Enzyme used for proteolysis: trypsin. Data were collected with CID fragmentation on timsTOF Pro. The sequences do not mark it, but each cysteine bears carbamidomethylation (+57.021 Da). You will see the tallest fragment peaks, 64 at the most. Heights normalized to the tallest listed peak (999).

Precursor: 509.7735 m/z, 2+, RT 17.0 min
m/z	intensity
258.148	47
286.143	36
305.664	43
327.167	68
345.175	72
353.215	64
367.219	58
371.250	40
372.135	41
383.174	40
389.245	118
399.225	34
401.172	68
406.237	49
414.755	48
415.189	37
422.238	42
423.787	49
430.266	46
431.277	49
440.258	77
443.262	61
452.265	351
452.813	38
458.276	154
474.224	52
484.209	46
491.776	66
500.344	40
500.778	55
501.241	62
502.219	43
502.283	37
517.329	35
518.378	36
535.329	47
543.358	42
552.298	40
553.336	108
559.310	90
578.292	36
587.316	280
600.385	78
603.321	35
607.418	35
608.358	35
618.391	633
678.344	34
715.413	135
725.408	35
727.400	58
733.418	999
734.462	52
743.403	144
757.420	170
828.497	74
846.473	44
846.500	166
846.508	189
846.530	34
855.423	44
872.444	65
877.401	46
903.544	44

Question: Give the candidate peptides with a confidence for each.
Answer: N(+0.98)GLDTKIEK
Estimated probability: 0.99
Competing matches: -

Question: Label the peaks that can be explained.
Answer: 258.15 (a3), 286.14 (b3), 389.25 (y3), 401.17 (b4), 414.76 (y7-H2O^2), 443.26 (y8-H2O^2), 452.27 (y8^2), 474.22 (a5), 484.21 (b5-H2O), 500.78 (precursor-H2O^2), 502.22 (b5), 600.39 (y5-H2O), 618.39 (y5), 715.41 (y6-H2O), 733.42 (y6), 743.40 (b7), 828.50 (y7-H2O), 846.50 (y7), 855.42 (b8-NH3), 872.44 (b8)

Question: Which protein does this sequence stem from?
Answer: Small ribosomal subunit protein eS24z (RPS24A, Q9SS17), residues 96 to 104; the same sequence is also encoded elsewhere (other genes: 2).